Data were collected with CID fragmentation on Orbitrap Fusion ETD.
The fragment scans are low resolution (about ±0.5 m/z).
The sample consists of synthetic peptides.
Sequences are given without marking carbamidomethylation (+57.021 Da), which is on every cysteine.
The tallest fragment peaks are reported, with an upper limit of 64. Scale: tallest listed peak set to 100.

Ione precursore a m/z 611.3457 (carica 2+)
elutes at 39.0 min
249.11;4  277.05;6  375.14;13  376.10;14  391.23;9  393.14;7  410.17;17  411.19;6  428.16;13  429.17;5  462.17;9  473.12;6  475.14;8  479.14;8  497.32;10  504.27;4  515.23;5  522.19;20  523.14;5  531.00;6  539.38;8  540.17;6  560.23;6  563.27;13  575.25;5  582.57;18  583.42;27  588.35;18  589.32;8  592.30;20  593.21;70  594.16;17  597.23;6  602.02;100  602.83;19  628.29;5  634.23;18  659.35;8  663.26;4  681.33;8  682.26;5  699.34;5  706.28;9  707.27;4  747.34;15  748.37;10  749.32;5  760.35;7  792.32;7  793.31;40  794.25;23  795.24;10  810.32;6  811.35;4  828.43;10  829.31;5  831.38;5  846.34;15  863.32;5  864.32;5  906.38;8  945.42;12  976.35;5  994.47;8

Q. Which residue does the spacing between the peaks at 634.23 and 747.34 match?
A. Here the gap is 113.11, a match for leucine or isoleucine (L/I) with its residue mass of 113.08.

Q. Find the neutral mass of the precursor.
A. It comes to 1220.677 Da, via (m/z − 1.00728) × 2.

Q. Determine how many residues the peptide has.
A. Number of residues: 11.

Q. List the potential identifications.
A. YLVVLATAESR (prob. 0.99)

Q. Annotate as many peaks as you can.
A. precursor-18^2 (602.02), y6 (634.23), b5 (588.35), y8 (846.34), y7 (747.34), b3 (376.10), y5 (563.27), y9 (945.42), y8-18 (828.43), y4 (462.17), y3 (391.23), b6 (659.35), b4 (475.14), b5 M+1 (589.32), b7 (760.35), b2 (277.05), b8 (831.38), a2 (249.11)

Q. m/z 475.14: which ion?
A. Peak at m/z 475.14, assigned b4: the first 4 residues (YLVV), charge 1+.

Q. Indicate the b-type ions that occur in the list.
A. b2, b3, b4, b5, b6, b7 and b8.